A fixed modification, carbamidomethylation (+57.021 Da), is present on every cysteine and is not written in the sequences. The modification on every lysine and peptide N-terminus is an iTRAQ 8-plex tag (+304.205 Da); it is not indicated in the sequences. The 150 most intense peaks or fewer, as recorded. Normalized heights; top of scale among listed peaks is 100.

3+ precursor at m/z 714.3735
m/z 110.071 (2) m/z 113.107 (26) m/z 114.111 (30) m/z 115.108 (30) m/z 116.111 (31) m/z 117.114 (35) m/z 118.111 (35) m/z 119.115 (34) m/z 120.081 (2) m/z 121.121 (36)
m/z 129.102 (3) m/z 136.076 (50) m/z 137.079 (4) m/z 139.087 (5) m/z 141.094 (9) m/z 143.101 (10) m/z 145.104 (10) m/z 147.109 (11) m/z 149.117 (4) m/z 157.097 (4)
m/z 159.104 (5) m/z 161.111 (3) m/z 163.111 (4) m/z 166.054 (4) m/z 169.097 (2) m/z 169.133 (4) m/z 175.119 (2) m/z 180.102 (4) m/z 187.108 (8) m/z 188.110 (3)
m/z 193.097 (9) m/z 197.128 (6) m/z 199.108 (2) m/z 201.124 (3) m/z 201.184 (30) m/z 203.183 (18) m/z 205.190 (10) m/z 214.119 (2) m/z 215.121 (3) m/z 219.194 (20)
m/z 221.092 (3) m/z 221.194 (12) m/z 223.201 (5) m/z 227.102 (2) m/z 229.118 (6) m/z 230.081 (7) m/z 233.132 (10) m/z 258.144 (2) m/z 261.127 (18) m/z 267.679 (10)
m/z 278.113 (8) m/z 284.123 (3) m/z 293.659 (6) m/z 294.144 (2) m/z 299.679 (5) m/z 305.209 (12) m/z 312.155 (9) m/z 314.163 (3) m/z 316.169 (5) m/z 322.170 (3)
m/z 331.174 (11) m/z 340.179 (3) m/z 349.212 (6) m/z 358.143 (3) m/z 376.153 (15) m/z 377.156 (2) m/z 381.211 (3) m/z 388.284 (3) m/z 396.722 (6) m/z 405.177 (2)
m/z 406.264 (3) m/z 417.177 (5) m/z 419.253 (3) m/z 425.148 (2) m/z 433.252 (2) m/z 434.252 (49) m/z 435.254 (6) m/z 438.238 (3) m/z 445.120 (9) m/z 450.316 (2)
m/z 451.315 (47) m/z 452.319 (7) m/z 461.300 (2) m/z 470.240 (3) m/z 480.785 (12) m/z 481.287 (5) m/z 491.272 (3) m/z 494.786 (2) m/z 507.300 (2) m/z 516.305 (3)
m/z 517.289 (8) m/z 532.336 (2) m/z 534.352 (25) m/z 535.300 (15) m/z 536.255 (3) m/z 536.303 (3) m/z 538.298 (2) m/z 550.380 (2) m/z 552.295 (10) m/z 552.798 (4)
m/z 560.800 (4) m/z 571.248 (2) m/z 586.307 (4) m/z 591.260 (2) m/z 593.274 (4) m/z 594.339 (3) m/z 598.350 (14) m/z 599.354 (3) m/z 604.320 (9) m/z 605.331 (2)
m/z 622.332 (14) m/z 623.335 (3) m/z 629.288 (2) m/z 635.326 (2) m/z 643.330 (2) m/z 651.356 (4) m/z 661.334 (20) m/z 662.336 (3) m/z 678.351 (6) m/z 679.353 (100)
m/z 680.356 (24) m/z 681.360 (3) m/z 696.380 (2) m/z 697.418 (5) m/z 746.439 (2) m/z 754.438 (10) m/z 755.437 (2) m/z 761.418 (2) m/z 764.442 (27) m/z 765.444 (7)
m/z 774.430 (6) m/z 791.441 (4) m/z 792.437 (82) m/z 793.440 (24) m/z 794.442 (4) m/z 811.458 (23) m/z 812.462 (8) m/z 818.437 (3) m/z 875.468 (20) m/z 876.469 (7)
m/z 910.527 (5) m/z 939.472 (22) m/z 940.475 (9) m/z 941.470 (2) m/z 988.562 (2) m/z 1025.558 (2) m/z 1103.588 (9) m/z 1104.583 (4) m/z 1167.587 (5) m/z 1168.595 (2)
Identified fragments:
mz,ion
451.315,y1
598.350,y2
299.679,y2 2+
761.418,y3
381.211,y3 2+
818.437,y4
434.252,b1
535.300,b2
622.332,b3
679.353,b4
792.437,b5
939.472,b6
1167.587,b8
534.352,y2-CH4SO
267.679,y2-CH4SO 2+
697.418,y3-CH4SO
349.212,y3-CH4SO 2+
754.438,y4-CH4SO
811.458,y5-CH4SO
910.527,y6-CH4SO
1025.558,y7-CH4SO
517.289,b2-H2O
604.320,b3-H2O
774.430,b5-H2O
875.468,b6-CH4SO
988.562,b7-CH4SO
1103.588,b8-CH4SO
507.300,a2
594.339,a3
651.356,a4
764.442,a5
129.102,internal VG-CO
157.097,internal VG
193.097,internal GY-CO
201.124,internal LD-CO
214.119,internal VGG
221.092,internal GY
229.118,internal LD
233.132,internal LM[+15.9949]-CO
258.144,internal SGL
261.127,internal LM[+15.9949]
278.113,internal GGY
376.153,internal M[+15.9949]LD
405.177,internal SGLM[+15.9949]
425.148,internal GGYM[+15.9949]
136.076,Y immonium
305.209,cleaved tag
113.107,tag reporter
114.111,tag reporter
115.108,tag reporter
116.111,tag reporter
117.114,tag reporter
118.111,tag reporter
119.115,tag reporter
121.121,tag reporter
137.079,Y immonium M+1
377.156,internal M[+15.9949]LD M+1
435.254,b1 M+1
452.319,y1 M+1
536.303,b2 M+1
599.354,y2 M+1
605.331,b3-H2O M+1
623.335,b3 M+1
680.356,b4 M+1
681.360,b4 M+2
755.437,y4-CH4SO M+1
765.444,a5 M+1
793.440,b5 M+1
794.442,b5 M+2
812.462,y5-CH4SO M+1
876.469,b6-CH4SO M+1
940.475,b6 M+1
941.470,b6 M+2
1104.583,b8-CH4SO M+1
1168.595,b8 M+1
Candidate peptides:
  ETSGLM[+15.9949]LDVGGYM[+15.9949]K	high, 99%
Elemental formula: C78[13C]14H153N21[15N]2O30S2
Theoretical neutral mass: 2140.1006 Da
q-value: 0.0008
Neutral mass: 2140.099 Da

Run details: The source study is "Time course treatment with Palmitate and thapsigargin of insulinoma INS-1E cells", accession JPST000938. Derived from Rattus rattus. Recorded for this sample: material: INS-1E insulinoma cells; strain: INS-1E. Digestion was done with trypsin. The instrument was LTQ Orbitrap Velos, and the fragmentation method was HCD.